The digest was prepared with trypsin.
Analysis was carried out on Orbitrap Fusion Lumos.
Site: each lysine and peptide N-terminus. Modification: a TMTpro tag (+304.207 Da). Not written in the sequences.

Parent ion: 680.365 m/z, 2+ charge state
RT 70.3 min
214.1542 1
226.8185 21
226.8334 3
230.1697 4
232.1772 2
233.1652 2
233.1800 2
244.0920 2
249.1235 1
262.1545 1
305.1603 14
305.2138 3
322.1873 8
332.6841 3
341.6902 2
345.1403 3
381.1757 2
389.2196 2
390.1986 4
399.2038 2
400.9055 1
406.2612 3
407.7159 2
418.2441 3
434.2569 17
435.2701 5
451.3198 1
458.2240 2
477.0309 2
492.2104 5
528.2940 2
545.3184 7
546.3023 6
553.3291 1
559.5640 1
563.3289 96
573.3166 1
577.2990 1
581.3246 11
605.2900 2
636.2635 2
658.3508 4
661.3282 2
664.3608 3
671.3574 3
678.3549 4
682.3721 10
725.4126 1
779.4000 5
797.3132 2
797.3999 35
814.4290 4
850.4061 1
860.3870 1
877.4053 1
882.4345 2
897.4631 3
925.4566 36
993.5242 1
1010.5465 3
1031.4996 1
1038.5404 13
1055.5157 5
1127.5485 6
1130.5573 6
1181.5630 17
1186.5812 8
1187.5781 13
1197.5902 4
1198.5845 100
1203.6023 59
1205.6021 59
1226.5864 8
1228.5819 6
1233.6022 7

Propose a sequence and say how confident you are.
EFTDQIFR 0.99

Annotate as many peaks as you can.
322.1873: y2
435.2701: y3
563.3289: y4
678.3549: y5
779.4000: y6
434.2569: b1
581.3246: b2
682.3721: b3
797.3999: b4
925.4566: b5
1038.5404: b6
305.1603: y2-NH3
418.2441: y3-NH3
545.3184: y4-H2O
546.3023: y4-NH3
661.3282: y5-NH3
664.3608: b3-H2O
406.2612: a1
553.3291: a2
897.4631: a5
1010.5465: a6
671.3574: parent-H2O++
244.0920: int DQ
249.1235: int FT
345.1403: int TDQ
389.2196: int QIF
458.2240: int TDQI
492.2104: int FTDQ
305.2138: cleaved tag

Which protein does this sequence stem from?
Adventurous gliding motility protein R (B9G79_14325, A0A1Z3NDL7), residues 45 to 52; it is shared, with other genes numbering 1.

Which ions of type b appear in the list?
b1, b2, b3, b4, b5 and b6.

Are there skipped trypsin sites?
No, none.